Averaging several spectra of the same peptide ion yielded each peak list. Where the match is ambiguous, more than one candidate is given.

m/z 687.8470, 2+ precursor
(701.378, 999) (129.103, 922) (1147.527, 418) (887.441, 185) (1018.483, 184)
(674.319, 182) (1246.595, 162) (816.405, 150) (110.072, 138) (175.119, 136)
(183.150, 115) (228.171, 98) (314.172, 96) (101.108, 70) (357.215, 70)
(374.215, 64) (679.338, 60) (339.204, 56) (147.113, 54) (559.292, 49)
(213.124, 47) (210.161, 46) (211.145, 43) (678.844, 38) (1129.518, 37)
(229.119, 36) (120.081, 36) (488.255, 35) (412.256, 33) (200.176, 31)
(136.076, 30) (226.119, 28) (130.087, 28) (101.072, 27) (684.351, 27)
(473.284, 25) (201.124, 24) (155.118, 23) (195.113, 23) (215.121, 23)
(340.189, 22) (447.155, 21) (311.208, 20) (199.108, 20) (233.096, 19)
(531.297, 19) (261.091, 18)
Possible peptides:
* KVEMADPMVAQR [0.99]
Mods: none
Formula: C57H99N17O18S2
Monoisotopic mass: 1373.6795 Da
Protein's organism: Escherichia coli
Order taken from the database: P7-M8, A10-Q11
Ions assigned: imm. Q (101.072), a(1) (101.108), y(1) (175.119), a(2) (200.176), int. VE-CO (201.124), b(2)-H2O (210.161), b(2)-NH3 (211.145), b(2) (228.171), int. VE (229.119), int. EM-CO (233.096), int. EM (261.091), b(3)-H2O (339.204), b(3)-NH3 (340.189), b(3) (357.215), y(3) (374.215), int. EMAD (447.155), y(4) (473.284), b(4) (488.255), a(5) (531.297), b(5) (559.292), b(6) (674.319), parent-H2O++ (678.844), parent-NH3++ (679.338), y(6)-NH3 (684.351), y(6) (701.378), y(7) (816.405), y(8) (887.441), y(9) (1018.483), y(10)-H2O (1129.518), y(10) (1147.527), y(11) (1246.595)

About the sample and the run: Species of origin: Escherichia coli. Acquired with HCD fragmentation.